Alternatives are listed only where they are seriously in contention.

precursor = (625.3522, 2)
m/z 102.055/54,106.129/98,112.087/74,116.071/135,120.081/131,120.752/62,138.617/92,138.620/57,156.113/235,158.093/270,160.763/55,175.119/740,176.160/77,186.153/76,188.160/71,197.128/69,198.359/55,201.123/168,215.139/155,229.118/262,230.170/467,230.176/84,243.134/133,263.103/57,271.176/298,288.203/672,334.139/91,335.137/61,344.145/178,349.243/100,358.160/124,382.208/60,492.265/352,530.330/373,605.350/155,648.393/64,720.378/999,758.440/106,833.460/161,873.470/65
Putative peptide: (tmt)-FDLDLELR [firm]
Modified residues: a TMT 6/10/11-plex tag on the N-terminus; Calculated monoisotopic mass: 1248.6917 Da; Intensity explained: 80%; Bonds covered: 7 of 7; From protein: Cysteine and histidine-rich domain-containing protein morgana (mora, Q9VCC0); Location: 261-268; Organism: Drosophila melanogaster; Measured neutral mass: 1248.690 Da
What each peak is: 102.055 E immonium | 112.087 R-NH3 immonium | 120.081 F immonium | 158.093 y1-NH3+ | 175.119 y1+ | 201.123 int(DL-CO) | 215.139 int(LE-CO) | 229.118 int(DL) | 230.170 intact tag | 243.134 int(LE) | 271.176 y2-NH3+ | 288.203 y2+ | 344.145 int(DLD) | 349.243 a1+ | 358.160 int(DLE) | 492.265 b2+ | 530.330 y4+ | 605.350 b3+ | 720.378 b4+ | 758.440 y6+ | 833.460 b5+ | 873.470 y7+

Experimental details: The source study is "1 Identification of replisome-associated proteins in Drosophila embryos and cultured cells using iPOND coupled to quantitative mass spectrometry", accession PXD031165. The sample originates from Drosophila melanogaster. Conditions of this sample: material: whole embryos; time: 3-5 h after egg laying (post-MZT); extract: iPOND streptavidin pull-down of EdU-labelled nascent chromatin; multiplexed conditions: EdU pulse and thymidine chase replicates. Protease used: trypsin. Fragmentation: HCD.